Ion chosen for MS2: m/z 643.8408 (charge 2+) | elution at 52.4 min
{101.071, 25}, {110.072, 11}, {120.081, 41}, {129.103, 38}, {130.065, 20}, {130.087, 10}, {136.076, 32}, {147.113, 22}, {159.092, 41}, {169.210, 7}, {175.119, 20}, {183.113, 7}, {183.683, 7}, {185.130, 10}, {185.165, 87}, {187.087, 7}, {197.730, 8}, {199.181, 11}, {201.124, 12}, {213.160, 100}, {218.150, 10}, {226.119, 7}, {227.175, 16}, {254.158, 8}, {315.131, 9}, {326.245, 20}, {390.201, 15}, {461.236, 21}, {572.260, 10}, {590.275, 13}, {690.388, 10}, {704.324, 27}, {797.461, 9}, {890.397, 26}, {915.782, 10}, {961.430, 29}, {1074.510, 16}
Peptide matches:
1) VLLAWNEANEK (confident, 99%)
Formula: C58H91N15O18; Calculated mass: 1285.6667 Da; Explained intensity: 67%; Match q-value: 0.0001; Measured neutral mass: 1285.667 Da; Residues whose order the peaks leave open: V1-L2, N9-E10
Explained peaks:
{101.071, 25} (n/a), {110.072, 11} (n/a), {120.081, 41} (n/a), {129.103, 38} (y1-H2O+), {130.065, 20} (n/a), {130.087, 10} (y1-NH3+), {136.076, 32} (n/a), {147.113, 22} (y1+), {159.092, 41} (imm W), {169.210, 7} (n/a), {175.119, 20} (n/a), {183.113, 7} (n/a), {183.683, 7} (n/a), {185.130, 10} (int(LA)), {185.165, 87} (a2+), {187.087, 7} (n/a), {197.730, 8} (n/a), {199.181, 11} (int(LL-CO)), {201.124, 12} (n/a), {213.160, 100} (b2+), {218.150, 10} (n/a), {226.119, 7} (n/a), {227.175, 16} (int(LL)), {254.158, 8} (n/a), {315.131, 9} (int(NEA)), {326.245, 20} (b3+), {390.201, 15} (y3+), {461.236, 21} (y4+), {572.260, 10} (y5-H2O+), {590.275, 13} (y5+), {690.388, 10} (n/a), {704.324, 27} (y6+), {797.461, 9} (n/a), {890.397, 26} (y7+), {915.782, 10} (n/a), {961.430, 29} (y8+), {1074.510, 16} (y9+)

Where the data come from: Digestion of the proteins employed trypsin. Acquired on Q Exactive with HCD.